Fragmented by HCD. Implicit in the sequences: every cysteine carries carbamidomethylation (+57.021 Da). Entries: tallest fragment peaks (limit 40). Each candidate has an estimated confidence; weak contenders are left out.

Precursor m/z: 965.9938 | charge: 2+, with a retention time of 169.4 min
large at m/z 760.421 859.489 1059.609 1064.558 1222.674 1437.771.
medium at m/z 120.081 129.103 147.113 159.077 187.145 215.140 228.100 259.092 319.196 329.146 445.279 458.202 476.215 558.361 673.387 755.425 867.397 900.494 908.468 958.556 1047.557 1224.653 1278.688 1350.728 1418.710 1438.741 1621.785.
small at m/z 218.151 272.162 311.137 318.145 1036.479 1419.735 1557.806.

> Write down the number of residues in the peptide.
A total of 18 residues.

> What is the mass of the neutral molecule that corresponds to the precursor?
1929.973 Da, the result of (m/z minus 1.00728) times 2.

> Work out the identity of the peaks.
147.11 -> y1+ +K | 218.15 -> y2+ +A | 445.28 -> y4+ +NL | 558.36 -> y5+ +I | 673.39 -> y6+ +D | 760.42 -> y7+ +S | 859.49 -> y8+ +V | 958.56 -> y9+ +V | 1059.61 -> y10+ +T | 1222.67 -> y11+ +Y | 1350.73 -> y12+ +Q | 1437.77 -> y13+ +S | 159.08 -> b2+ +GT | 129.10 -> y1-H2O+ | 1419.74 -> y13-H2O+ | 228.10 -> b3-H2O+ | 329.15 -> b4-H2O+ | 476.22 -> b5-H2O+ | 120.08 -> immonium F

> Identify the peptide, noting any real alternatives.
GTSTFSQYTVVSDINLAK (prob. 0.99)

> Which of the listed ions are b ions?
b2.

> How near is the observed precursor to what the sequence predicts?
Calc. m/z 965.9915, error +2.4 ppm.

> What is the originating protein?
All-trans-retinol dehydrogenase [NAD(+)] ADH4 (ADH4, P08319), residues 148 to 165.

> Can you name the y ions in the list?
y1, y2, y4, y5, y6, y7, y8, y9, y10, y11, y12 and y13.